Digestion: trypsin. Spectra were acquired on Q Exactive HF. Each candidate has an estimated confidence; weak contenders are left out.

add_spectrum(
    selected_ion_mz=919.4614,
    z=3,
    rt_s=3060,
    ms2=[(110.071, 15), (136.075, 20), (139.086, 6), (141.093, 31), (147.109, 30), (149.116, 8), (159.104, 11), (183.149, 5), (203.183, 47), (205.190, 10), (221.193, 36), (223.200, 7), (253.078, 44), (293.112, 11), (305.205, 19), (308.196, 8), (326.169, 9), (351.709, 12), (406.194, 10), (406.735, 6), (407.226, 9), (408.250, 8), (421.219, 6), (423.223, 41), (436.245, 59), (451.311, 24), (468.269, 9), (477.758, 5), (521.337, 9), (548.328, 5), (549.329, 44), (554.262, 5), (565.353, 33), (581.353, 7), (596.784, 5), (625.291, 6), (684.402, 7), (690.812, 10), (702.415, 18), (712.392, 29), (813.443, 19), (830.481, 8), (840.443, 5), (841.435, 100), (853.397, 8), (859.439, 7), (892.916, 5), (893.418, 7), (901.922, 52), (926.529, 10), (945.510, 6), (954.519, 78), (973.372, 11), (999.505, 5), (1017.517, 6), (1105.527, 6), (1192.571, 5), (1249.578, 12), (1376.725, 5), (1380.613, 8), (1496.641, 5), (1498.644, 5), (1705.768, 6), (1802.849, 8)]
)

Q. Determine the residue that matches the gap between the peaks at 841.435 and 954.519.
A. Subtraction gives 113.084, which matches the residue mass of leucine or isoleucine (L/I) (113.084).

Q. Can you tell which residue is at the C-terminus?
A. The residue is lysine (K).

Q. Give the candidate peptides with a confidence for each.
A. [iTRAQ8plex]-MLYELPPLDMGSC[Carbamidomethyl]DQHNK[iTRAQ8plex], high, 99%

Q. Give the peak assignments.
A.
  110.071 immonium H
  136.075 immonium Y
  293.112 internal YE
  308.196 internal LPP
  326.169 internal PLD
  351.709 y3(2+)
  406.194 internal LYE
  407.226 y4-17(2+)
  408.250 a1
  423.223 internal PPLD
  436.245 b1
  451.311 y1
  521.337 a2
  548.328 y2-17
  549.329 b2
  554.262 internal PPLDM
  565.353 y2
  596.784 y7(2+)
  625.291 y8(2+)
  684.402 a3
  690.812 y9(2+)
  702.415 y3
  712.392 b3
  813.443 y4-17
  830.481 y4
  841.435 b4
  853.397 y12(2+)
  892.916 y13-18(2+)
  893.418 y13-17(2+)
  901.922 y13(2+)
  926.529 a5
  945.510 y5
  954.519 b5
  1105.527 y6
  1192.571 y7
  1249.578 y8
  1376.725 b9
  1380.613 y9
  1705.768 y12
  1802.849 y13

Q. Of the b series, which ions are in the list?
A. b1, b2, b3, b4, b5 and b9.

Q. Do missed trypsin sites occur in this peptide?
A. Zero missed sites.